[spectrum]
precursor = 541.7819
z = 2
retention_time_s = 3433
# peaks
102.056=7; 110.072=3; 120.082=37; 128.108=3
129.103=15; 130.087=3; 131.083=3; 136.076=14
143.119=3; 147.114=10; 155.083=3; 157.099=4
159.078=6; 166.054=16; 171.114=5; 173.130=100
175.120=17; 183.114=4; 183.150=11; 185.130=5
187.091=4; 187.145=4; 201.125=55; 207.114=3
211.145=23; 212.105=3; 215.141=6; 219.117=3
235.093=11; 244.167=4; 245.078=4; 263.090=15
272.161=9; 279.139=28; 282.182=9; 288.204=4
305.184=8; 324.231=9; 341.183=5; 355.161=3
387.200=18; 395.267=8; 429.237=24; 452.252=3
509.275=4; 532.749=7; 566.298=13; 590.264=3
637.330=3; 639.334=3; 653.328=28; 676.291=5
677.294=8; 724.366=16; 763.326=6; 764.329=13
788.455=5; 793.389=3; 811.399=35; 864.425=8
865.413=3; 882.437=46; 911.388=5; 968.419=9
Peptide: SLASASGGFGTK - high, 99%
Modified residues: none
Chemical formula: C46H75N13O17
Monoisotopic mass: 1081.5404 Da
Precursor mass error: +8.2 ppm
Protein's organism: Homo sapiens
Measured neutral mass: 1081.549 Da
Residues whose order the peaks leave open: S1-L2, G10-T11
Marked peaks: 120.082: immonium F; 129.103: y1-H2O+; 130.087: y1-NH3+; 131.083: int. AS-CO; 147.114: y1+; 159.078: int. AS; 173.130: a2+; 183.114: b2-H2O+; 185.130: int. LA; 201.125: b2+; 244.167: a3+; 272.161: b3+; 305.184: y3+; 341.183: b4-H2O+; 452.252: y4+; 509.275: y5+; 566.298: y6+; 653.328: y7+; 724.366: y8+; 793.389: y9-H2O+; 811.399: y9+; 864.425: y10-H2O+; 865.413: y10-NH3+; 882.437: y10+

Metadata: organism=Homo sapiens. Sample conditions: method: Q Exactive, LC-MS/MS. Acquired with HCD fragmentation.